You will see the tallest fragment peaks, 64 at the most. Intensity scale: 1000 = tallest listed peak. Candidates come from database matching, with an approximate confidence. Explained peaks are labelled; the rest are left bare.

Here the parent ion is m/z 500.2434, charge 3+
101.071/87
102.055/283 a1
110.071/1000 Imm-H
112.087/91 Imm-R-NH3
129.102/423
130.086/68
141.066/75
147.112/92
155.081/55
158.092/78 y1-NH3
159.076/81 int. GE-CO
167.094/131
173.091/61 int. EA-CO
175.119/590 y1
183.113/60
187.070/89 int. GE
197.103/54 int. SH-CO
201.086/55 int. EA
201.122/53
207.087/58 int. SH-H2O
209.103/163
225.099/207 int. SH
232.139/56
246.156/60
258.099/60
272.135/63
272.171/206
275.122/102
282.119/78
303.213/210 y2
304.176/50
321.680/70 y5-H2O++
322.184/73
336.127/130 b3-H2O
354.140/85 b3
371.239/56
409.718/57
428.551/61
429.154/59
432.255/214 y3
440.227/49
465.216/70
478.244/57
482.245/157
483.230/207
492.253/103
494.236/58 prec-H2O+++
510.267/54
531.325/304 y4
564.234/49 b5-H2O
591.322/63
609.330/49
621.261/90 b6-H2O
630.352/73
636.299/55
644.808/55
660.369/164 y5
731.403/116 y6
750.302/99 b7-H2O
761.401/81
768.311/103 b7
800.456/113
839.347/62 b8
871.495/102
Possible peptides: {"ESHLN(deam)GEAEVEKR": "probable, 95%"}
Modified residues: deamidation on N5
Molecular formula: C61H99N19O25
Calculated mass: 1497.7060 Da
Bond coverage: 7 of 12
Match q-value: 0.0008

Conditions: Proteolytic enzyme: trypsin. Instrument: Q Exactive HF; fragmentation: HCD.